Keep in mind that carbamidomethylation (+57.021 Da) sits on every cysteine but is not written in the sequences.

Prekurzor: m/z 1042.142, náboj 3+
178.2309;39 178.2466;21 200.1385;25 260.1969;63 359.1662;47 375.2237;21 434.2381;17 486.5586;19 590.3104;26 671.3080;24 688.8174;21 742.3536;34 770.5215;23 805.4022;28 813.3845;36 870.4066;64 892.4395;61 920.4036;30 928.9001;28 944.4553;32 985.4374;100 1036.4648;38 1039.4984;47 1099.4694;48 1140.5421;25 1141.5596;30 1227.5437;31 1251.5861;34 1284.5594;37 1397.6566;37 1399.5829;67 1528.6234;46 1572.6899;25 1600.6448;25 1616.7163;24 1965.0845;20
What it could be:
1. DSRPSQAAGDNQGDEAKEQTFSGGTSQDIK (confident)
Modified residues: none
Chemical formula: C125H198N40O54
Theoretical neutral mass: 3123.3977 Da
Bonds covered: 20 of 29
Protein: Thyroid hormone receptor-associated protein 3 (Thrap3, Q569Z6)
Protein's organism: Mus musculus
Measured neutral mass: 3123.404 Da
Assignments: 200.1385 [internal-AK], 260.1969 [y2], 359.1662 [b3], 375.2237 [y3], 590.3104 [y5], 671.3080 [b6], 742.3536 [b7], 805.4022 [y8], 813.3845 [b8], 870.4066 [b9], 892.4395 [y9], 920.4036 [b18-NH3^2+], 928.9001 [b18^2+], 985.4374 [b10], 1036.4648 [parent-NH3^3+], 1039.4984 [y10], 1099.4694 [b11], 1140.5421 [y11], 1227.5437 [b12], 1251.5861 [y12-NH3], 1284.5594 [b13], 1397.6566 [y13], 1399.5829 [b14], 1528.6234 [b15]

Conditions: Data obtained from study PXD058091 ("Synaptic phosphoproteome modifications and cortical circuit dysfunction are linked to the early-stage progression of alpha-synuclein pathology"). Species sampled: Mus musculus. Recorded for this sample: strain: C57; material: sensorimotor cortex homogenate; treatment: alpha-synuclein preformed fibrils; time: 3 months post-injection; extract: phosphopeptide enrichment (PolyMAC). The peptides result from digestion with trypsin. The instrument in this experiment was Orbitrap Fusion Lumos; ions were fragmented by HCD.